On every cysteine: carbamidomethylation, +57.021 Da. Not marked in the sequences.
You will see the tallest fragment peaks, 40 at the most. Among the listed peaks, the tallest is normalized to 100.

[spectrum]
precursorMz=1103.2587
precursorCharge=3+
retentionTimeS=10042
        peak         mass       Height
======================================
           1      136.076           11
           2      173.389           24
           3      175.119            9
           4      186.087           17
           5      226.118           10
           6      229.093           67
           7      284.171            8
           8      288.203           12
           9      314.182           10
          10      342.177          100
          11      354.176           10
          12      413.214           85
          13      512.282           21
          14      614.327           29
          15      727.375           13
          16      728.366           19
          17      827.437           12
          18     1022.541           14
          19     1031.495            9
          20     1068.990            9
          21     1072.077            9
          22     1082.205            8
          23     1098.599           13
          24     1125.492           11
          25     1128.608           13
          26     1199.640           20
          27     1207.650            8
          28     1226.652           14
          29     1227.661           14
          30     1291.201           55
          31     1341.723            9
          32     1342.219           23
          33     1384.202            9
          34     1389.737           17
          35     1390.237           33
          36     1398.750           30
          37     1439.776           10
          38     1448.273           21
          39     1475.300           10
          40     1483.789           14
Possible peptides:
  [Carbamyl]-GQLAVNTPVEIVGIRPTQQTTVTSIETFHK - 0.40
  something unlisted - 0.60
Precursor neutral mass: 3306.754 Da
Ion assignments: 342.177 is b3; 413.214 is b4; 229.093 is b2; 1291.201 is y23++; 1390.237 is y25-NH3++; 1398.750 is y25++; 1342.219 is y24++ M+1; 512.282 is b5; 1448.273 is y26++; 1389.737 is y25-H2O++; 1022.541 is y18++; 1483.789 is y27++; 727.375 is b7; 1439.776 is y26-NH3++; 314.182 is a3; 1072.077 is y19++; 1341.723 is y24++; 284.171 is y2

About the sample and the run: Fecal microbes isolated by differential centrifugation; triflic acid protein extraction, reduction, alkylation, trypsin digestion (or FP-probe streptavidin enrichment); C18 desalting; 4 h nano C18 gradient; Orbitrap Fusion DDA, MS1 120K, MS2 30K. Conditions of this sample: organism: human gut microbiota; material: fecal microbes (stool). For digestion, trypsin was used. Spectra were recorded on Orbitrap Fusion using HCD fragmentation.